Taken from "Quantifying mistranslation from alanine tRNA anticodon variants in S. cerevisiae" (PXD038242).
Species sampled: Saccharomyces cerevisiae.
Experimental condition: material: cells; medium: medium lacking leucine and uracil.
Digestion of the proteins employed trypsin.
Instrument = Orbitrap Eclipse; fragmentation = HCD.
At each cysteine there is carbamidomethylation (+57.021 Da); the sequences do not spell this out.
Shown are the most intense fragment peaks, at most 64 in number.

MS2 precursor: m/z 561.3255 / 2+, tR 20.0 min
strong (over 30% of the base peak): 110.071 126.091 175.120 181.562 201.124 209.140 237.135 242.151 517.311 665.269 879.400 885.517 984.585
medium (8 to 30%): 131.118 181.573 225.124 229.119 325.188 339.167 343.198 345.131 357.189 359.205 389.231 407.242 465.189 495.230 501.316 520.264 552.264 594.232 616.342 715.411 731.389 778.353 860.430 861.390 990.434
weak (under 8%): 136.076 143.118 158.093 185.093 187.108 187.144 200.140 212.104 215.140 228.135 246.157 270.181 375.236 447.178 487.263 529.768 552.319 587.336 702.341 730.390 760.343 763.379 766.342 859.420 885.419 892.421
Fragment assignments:
* 175.120 = y1
* 501.316 = y4
* 616.342 = y5
* 715.411 = y6
* 885.517 = y7
* 984.585 = y8
* 237.135 = b2
* 407.242 = b3
* 158.093 = y1-NH3
* 389.231 = b3-H2O
* 209.140 = a2
* 552.319 = prec-H2O^2+
* 110.071 = imm. H
* 126.091 = imm. K(ac)-NH3
* 143.118 = imm. K(ac)
First choice: HVK[+42.0106]VDGK[+42.0106]VR, fairly confident, 90%
Mods: acetylation on K3 and acetylation on K7
Molecular formula: C49H84N16O14
Monoisotopic mass: 1120.6353 Da
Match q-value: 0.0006
Protein's organism: Saccharomyces cerevisiae
Order not fixed by the main ion series: G6-V8